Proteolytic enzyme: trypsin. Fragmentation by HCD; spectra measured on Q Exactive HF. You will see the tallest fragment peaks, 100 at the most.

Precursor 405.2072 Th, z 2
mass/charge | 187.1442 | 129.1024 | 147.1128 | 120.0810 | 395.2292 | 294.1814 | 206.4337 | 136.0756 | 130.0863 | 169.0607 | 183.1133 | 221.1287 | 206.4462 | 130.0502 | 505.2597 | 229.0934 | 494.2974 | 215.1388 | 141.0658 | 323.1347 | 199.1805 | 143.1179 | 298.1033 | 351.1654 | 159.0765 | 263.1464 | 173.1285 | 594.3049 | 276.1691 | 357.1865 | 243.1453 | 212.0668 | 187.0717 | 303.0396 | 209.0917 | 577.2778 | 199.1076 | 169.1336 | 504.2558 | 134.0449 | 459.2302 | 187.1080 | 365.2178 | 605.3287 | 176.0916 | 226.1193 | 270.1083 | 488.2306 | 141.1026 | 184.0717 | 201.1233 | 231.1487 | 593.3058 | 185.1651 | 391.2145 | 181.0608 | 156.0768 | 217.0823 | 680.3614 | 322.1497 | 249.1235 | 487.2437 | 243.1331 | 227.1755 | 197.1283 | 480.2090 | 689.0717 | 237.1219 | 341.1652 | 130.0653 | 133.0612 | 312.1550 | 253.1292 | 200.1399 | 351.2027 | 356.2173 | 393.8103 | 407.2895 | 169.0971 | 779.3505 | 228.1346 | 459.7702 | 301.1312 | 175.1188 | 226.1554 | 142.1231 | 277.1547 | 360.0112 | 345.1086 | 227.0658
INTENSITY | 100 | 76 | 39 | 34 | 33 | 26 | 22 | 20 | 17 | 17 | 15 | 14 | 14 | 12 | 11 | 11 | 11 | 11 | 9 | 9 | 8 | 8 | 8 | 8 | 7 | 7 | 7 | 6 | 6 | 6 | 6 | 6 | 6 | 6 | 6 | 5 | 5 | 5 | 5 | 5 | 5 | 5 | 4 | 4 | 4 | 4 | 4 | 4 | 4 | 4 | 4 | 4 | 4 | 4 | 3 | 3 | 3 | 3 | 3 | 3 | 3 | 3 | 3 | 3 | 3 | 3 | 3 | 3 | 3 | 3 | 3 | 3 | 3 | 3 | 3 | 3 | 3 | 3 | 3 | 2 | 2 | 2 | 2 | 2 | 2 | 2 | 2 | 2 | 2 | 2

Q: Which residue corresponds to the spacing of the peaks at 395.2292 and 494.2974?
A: The residue matching the gap of 99.0682 is valine (V), residue mass 99.0684.

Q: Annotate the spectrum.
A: 147.1128 y1 +K; 294.1814 y2 +F; 395.2292 y3 +T; 494.2974 y4 +V; 680.3614 y6 +GE; 187.0717 b2 +EG; 129.1024 y1-18; 130.0863 y1-17; 276.1691 y2-18; 277.1547 y2-17; 605.3287 y5-18; 169.0607 b2-18; 298.1033 b3-18; 159.0765 a2; 120.0810 Imm-F

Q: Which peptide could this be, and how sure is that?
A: EGEVTFK
Confidence: 0.99